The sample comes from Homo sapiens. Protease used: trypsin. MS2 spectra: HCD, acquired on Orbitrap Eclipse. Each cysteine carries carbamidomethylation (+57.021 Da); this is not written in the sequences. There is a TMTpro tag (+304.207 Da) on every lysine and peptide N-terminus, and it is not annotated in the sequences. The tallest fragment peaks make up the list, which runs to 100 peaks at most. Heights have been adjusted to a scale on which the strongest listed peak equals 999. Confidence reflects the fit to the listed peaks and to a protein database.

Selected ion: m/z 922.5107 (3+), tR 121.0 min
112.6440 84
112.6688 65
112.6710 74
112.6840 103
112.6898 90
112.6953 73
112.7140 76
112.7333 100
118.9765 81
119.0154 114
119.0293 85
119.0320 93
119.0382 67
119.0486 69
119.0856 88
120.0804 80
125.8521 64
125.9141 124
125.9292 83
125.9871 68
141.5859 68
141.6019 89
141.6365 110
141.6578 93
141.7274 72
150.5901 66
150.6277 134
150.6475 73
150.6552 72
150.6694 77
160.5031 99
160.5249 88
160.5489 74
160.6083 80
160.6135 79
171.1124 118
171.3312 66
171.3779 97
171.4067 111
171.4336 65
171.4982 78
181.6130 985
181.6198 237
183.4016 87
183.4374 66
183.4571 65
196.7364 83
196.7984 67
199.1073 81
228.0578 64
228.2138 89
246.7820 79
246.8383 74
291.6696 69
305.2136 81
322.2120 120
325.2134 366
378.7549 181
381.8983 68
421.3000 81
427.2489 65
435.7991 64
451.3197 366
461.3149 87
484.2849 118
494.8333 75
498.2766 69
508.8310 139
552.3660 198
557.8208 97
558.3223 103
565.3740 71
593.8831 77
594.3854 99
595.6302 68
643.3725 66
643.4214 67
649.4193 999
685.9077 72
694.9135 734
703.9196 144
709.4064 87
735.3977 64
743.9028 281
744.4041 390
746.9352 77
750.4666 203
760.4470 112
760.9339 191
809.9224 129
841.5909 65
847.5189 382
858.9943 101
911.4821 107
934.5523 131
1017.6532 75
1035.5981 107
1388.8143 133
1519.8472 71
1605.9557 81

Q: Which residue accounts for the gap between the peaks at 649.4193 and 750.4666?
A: With a residue mass of 101.0477, threonine (T) matches the gap of 101.0473.

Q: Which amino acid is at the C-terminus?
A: K, that is, lysine.

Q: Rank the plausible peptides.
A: RLS[+79.9663]LLFLGSDMITSPTPTK - 99%

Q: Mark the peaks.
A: 451.3197 -> y1, 552.3660 -> y2, 649.4193 -> y3, 325.2134 -> y3++, 750.4666 -> y4, 847.5189 -> y5, 934.5523 -> y6, 1035.5981 -> y7, 461.3149 -> b1, 484.2849 -> b5++, 557.8208 -> b6++, 743.9028 -> b10++, 643.4214 -> b3-H3PO4, 322.2120 -> b3-H3PO4++, 378.7549 -> b4-H3PO4++, 508.8310 -> b6-H3PO4++, 565.3740 -> b7-H3PO4++, 593.8831 -> b8-H3PO4++, 1388.8143 -> b10-H3PO4, 694.9135 -> b10-H3PO4++, 1519.8472 -> b11-H3PO4, 120.0804 -> imm(F), 305.2136 -> tag ion, 558.3223 -> b6++ 13C, 594.3854 -> b8-H3PO4++ 13C, 744.4041 -> b10++ 13C